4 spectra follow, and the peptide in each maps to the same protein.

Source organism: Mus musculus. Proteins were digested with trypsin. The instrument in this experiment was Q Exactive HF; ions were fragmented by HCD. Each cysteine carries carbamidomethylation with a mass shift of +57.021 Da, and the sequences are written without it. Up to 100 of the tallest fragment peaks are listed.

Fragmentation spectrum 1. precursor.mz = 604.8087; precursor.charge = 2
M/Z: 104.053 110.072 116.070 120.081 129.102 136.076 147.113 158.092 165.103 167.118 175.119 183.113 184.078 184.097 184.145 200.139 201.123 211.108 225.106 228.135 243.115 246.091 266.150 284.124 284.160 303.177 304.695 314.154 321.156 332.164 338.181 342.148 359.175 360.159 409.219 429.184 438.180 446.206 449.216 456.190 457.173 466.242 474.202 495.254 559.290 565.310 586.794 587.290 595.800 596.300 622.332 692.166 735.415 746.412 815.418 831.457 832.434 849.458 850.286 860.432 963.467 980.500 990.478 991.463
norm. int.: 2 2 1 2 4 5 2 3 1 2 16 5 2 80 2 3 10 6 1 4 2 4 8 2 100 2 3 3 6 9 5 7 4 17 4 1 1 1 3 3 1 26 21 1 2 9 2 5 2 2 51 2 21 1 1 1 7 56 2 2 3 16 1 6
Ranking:
- K[Succinyl]MNLGVGAYR (confidence 99%)
What each peak is:
| m/z | ion |
|---|---|
| 849.458 | y8 |
| 622.332 | y6 |
| 466.242 | y4 |
| 735.415 | y7 |
| 474.202 | b3 |
| 360.159 | b2 |
| 175.119 | y1 |
| 980.500 | y9 |
| 201.123 | a1 |
| 565.310 | y5 |
| 332.164 | a2 |
| 342.148 | b2-H2O |
| 832.434 | y8-NH3 |
| 321.156 | y2-NH3 |
| 587.290 | b4 |
| 136.076 | imm(Y) |
| 338.181 | y2 |
| 246.091 | int MN |
| 359.175 | int MNL |
| 409.219 | y3 |
| 228.135 | int NL |
| 449.216 | y4-NH3 |
| 200.139 | int NL-CO |
| 456.190 | b3-H2O |
| 963.467 | y9-NH3 |
| 158.092 | y1-NH3 |
| 104.053 | imm(M) |
| 596.300 | precursor-NH3^2+ |
| 595.800 | precursor-H2O^2+ |
| 559.290 | a4 |
| 446.206 | a3 |
| 457.173 | b3-NH3 |

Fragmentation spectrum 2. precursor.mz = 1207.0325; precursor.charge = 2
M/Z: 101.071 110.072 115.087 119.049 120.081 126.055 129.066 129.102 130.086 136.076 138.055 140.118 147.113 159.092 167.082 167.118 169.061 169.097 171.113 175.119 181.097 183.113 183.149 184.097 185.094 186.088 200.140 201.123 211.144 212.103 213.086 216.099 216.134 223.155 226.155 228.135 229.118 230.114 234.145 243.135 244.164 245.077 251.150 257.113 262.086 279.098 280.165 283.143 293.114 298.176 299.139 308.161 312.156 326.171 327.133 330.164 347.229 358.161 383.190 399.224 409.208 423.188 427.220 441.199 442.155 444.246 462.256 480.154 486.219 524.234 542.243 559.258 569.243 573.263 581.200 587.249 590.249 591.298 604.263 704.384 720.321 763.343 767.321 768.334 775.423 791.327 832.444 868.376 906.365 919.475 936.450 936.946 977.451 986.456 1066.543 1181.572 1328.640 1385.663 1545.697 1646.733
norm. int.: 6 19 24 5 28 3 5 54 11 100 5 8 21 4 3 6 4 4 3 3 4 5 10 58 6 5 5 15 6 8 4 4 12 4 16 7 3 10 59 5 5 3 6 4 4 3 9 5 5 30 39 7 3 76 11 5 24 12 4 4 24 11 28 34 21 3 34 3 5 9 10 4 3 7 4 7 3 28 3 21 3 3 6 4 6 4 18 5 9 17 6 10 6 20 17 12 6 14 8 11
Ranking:
- YYDPK[Succinyl]TCGFDFSGALEDISK (confidence 99%)
What each peak is:
| m/z | ion |
|---|---|
| 136.076 | imm(Y) |
| 326.171 | int PK[Succinyl] |
| 234.145 | y2 |
| 129.102 | y1-H2O |
| 299.139 | a2 |
| 441.199 | int DPK[Succinyl] |
| 462.256 | y4 |
| 298.176 | int PK[Succinyl]-CO |
| 120.081 | imm(F) |
| 427.220 | int PK[Succinyl]T |
| 591.298 | y5 |
| 409.208 | int PK[Succinyl]T-H2O |
| 347.229 | y3 |
| 442.155 | b3 |
| 704.384 | y6 |
| 147.113 | y1 |
| 986.456 | y17^2+ |
| 832.444 | y8 |
| 919.475 | y9 |
| 1066.543 | y10 |
| 201.123 | int IS |
| 1385.663 | y13 |
| 216.134 | y2-H2O |
| 358.161 | int LED |
| 1181.572 | y11 |
| 1646.733 | y15 |
| 130.086 | y1-NH3 |
| 327.133 | b2 |
| 542.243 | int DPK[Succinyl]T |
| 1545.697 | y14 |
| 587.249 | int PK[Succinyl]TC |
| 767.321 | b5 |
| 977.451 | y17-H2O^2+ |
| 185.094 | int DP-CO |
| 1328.640 | y12 |
| 775.423 | y7 |
| 101.071 | int GA-CO |
| 183.113 | int IS-H2O |
| 330.164 | int K[Succinyl]T |
| 243.135 | int LE |
| 129.066 | int GA |
| 868.376 | b6 |
| 216.099 | int SGA |
| 262.086 | int TC |
| 213.086 | int DP |
| 480.154 | int CGFD |
| 312.156 | int K[Succinyl]T-H2O |
| 444.246 | y4-H2O |
| 604.263 | int YDPK[Succinyl] |
| 245.077 | int ED |
| 279.098 | int YD |
| 229.118 | int DI |

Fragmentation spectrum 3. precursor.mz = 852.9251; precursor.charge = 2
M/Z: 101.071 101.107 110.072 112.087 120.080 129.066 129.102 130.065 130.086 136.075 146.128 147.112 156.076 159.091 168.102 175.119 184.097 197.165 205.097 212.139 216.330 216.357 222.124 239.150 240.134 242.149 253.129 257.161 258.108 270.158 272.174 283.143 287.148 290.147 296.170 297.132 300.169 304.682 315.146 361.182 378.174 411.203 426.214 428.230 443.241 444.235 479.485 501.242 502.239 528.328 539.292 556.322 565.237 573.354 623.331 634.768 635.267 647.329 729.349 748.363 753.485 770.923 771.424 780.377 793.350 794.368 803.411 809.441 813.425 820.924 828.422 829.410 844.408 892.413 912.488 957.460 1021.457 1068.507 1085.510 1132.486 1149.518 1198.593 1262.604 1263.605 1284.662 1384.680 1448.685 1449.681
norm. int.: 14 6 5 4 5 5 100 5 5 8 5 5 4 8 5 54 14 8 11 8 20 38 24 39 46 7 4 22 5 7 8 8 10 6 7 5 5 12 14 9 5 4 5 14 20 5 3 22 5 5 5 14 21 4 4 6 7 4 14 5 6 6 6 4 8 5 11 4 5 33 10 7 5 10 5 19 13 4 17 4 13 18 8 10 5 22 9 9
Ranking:
- KQWLQEVK[Succinyl]GM[Oxidation]ADR (confidence 99%)
What each peak is:
| m/z | ion |
|---|---|
| 175.119 | y1 |
| 240.134 | b2-NH3 |
| 239.150 | b2-H2O |
| 820.924 | precursor-CH4SO^2+ |
| 501.242 | y5-CH4SO |
| 257.161 | b2 |
| 1384.680 | y11-CH4SO |
| 565.237 | y5 |
| 443.241 | b3 |
| 957.460 | y8-CH4SO |
| 556.322 | b4 |
| 101.071 | imm(Q) |
| 428.230 | int QWL |
| 729.349 | y6-CH4SO |
| 1021.457 | y8 |
| 1149.518 | y9 |
| 1263.605 | y10 13C |
| 828.422 | y7-CH4SO |
| 892.413 | y7 |
| 1449.681 | y11 13C |
| 361.182 | y3 |
| 1448.685 | y11 |
| 1262.604 | y10 |
| 159.091 | imm(W) |
| 793.350 | y6 |
| 101.107 | a1 |
| 290.147 | y2 |
| 844.408 | precursor-NH3^2+ |
| 426.214 | b3-NH3 |
| 539.292 | b4-NH3 |
| 912.488 | b7 |
| 528.328 | a4 |
| 813.425 | b6 |
| 112.087 | imm(R-NH3) |
| 1132.486 | y9-NH3 |

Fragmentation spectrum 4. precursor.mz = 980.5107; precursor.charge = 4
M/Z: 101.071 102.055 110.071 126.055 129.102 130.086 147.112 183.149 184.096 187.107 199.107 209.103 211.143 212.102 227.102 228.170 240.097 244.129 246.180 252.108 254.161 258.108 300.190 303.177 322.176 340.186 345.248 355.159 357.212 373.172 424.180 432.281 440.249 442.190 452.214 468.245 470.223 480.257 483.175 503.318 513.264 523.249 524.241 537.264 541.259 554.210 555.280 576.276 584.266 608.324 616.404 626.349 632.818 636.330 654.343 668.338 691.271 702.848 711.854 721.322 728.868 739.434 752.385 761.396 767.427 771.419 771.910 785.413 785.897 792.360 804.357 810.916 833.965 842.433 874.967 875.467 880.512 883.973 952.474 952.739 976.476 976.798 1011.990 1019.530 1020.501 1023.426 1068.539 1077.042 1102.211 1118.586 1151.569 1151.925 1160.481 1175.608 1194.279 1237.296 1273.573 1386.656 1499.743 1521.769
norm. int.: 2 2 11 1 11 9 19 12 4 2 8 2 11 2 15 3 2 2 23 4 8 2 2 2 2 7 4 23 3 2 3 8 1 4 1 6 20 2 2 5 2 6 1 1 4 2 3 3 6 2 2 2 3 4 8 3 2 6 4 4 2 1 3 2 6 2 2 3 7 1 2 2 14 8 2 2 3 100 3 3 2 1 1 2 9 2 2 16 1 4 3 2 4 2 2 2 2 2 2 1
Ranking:
- IPEQSVLLLHACAHNPTGVDPRPEQWK[Succinyl]EIASVVK (confidence 99%)
What each peak is:
| m/z | ion |
|---|---|
| 883.973 | y14^2+ |
| 355.159 | int PEQ |
| 246.180 | y2 |
| 470.223 | int PTGVD |
| 147.112 | y1 |
| 1077.042 | b20^2+ |
| 227.102 | int PE |
| 183.149 | a2 |
| 211.143 | b2 |
| 129.102 | y1-H2O |
| 110.071 | imm(H) |
| 130.086 | y1-NH3 |
| 842.433 | b15^2+ |
| 254.161 | int PR |
| 654.343 | b6 |
| 199.107 | int PT |
| 432.281 | y4 |
| 340.186 | b3 |
| 767.427 | b7 |
| 468.245 | b4 |
| 503.318 | y5 |
| 541.259 | int PEQSV |
| 345.248 | y3 |
| 1118.586 | y19^2+ |
| 442.190 | int PEQS |
| 252.108 | int HN |
| 636.330 | b6-H2O |
| 880.512 | b8 |
| 228.170 | y2-H2O |
| 555.280 | b5 |
| 785.413 | b14^2+ |
| 357.212 | int ASVV |
| 616.404 | y6 |
| 626.349 | a6 |
| 875.467 | y14-NH3^2+ |
| 480.257 | int PRPE |
| 322.176 | b3-H2O |
| 258.108 | int EQ |
| 373.172 | int TGVD |
| 187.107 | int SV |
| 483.175 | int CAHN |
| 240.097 | int EQ-H2O |
| 102.055 | imm(E) |
| 209.103 | int HA |
| 212.102 | int NP |
| 300.190 | y6-NH3^2+ |
| 874.967 | y14-H2O^2+ |
| 101.071 | imm(Q) |
| 1175.608 | y20^2+ |
| 1019.530 | b19^2+ |
| 440.249 | a4 |
| 537.264 | b5-H2O |
| 739.434 | a7 |

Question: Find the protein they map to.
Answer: Aspartate aminotransferase, mitochondrial (Got2, P05202).

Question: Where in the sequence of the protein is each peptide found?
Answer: KMNLGVGAYR (59-68), YYDPKTCGFDFSGALEDISK (181-200), IPEQSVLLLHACAHNPTGVDPRPEQWKEIASVVK (201-234), KQWLQEVKGMADR (338-350).

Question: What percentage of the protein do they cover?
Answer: Of 430 residues, they cover 77 (18%).